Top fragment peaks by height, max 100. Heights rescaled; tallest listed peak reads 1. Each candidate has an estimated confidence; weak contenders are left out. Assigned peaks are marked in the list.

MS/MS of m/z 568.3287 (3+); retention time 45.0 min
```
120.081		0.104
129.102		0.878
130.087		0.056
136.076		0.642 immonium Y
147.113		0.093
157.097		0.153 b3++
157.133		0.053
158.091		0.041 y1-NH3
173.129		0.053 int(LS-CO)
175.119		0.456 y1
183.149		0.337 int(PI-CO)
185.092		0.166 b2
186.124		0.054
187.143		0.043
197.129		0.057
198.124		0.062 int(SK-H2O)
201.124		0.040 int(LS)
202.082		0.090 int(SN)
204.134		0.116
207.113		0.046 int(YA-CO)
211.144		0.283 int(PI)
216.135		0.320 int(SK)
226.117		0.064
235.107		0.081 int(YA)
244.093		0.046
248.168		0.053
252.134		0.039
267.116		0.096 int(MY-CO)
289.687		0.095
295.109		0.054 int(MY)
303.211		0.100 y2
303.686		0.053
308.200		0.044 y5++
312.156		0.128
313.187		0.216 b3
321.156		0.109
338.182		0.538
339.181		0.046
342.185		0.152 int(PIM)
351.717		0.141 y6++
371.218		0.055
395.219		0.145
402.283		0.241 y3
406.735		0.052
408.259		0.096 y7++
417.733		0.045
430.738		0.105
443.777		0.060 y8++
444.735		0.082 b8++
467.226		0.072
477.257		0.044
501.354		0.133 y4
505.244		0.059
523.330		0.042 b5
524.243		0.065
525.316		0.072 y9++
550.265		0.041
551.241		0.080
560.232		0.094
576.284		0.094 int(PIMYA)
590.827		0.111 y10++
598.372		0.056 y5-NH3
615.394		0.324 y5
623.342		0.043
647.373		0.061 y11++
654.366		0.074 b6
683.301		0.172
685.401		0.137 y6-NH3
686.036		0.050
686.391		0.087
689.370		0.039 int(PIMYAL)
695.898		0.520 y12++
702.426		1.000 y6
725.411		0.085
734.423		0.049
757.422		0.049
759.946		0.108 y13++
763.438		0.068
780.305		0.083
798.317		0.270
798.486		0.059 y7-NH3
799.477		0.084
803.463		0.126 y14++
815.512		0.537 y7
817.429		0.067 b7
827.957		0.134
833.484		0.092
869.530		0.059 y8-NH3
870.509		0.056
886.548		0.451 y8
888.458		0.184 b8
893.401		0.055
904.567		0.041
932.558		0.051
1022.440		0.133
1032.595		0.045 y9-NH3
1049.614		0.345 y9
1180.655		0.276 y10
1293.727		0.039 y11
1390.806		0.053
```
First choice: PSKPIMYALSNVVKR - almost certain, 99%
Modifications: none
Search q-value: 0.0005

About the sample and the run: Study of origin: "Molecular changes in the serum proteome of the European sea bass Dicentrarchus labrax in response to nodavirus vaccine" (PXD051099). Organism of origin: Dicentrarchus labrax. Conditions of this sample: material: blood serum. Proteins were subjected to digestion with trypsin. Which instrument? Orbitrap Exploris 480.